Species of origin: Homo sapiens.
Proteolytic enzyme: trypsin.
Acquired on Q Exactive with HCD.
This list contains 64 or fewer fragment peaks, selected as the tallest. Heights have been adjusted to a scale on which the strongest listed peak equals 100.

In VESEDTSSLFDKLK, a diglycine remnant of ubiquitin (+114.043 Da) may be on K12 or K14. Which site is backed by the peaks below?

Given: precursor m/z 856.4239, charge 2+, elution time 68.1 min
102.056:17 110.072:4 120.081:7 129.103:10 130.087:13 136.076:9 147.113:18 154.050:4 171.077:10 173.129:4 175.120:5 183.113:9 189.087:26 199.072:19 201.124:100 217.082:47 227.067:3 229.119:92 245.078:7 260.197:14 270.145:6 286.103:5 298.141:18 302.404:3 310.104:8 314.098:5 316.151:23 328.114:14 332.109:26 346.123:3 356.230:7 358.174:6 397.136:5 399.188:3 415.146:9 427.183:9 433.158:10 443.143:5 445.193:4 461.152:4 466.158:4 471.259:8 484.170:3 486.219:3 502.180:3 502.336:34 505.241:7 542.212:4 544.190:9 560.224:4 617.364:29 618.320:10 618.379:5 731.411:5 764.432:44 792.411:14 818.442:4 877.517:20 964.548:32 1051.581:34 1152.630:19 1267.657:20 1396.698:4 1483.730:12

Site = K12; peptide = VESEDTSSLFDK(gg)LK. K12, not K14, is consistent with y1 at 147.113 and y2 at 260.197.

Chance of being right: 0.99
Assignments: 102.056 imm. E, 120.081 imm. F, 129.103 y1-H2O, 130.087 y1-NH3, 147.113 y1, 171.077 int. TS-H2O, 189.087 int. TS, 199.072 int. ES-H2O, 201.124 a2, 217.082 int. ES, 227.067 int. ED-H2O, 229.119 b2, 245.078 int. ED, 260.197 y2, 298.141 b3-H2O, 314.098 int. SED-H2O, 316.151 b3, 328.114 int. ESE-H2O, 332.109 int. SED, 346.123 int. ESE, 356.230 int. K(gg)L, 358.174 int. DK(gg), 427.183 b4-H2O, 433.158 int. SEDT, 445.193 b4, 461.152 int. ESED, 471.259 int. DK(gg)L, 502.336 y3, 505.241 int. FDK(gg), 542.212 b5-H2O, 560.224 b5, 617.364 y4, 764.432 y5, 877.517 y6, 964.548 y7, 1051.581 y8, 1152.630 y9, 1267.657 y10, 1396.698 y11, 1483.730 y12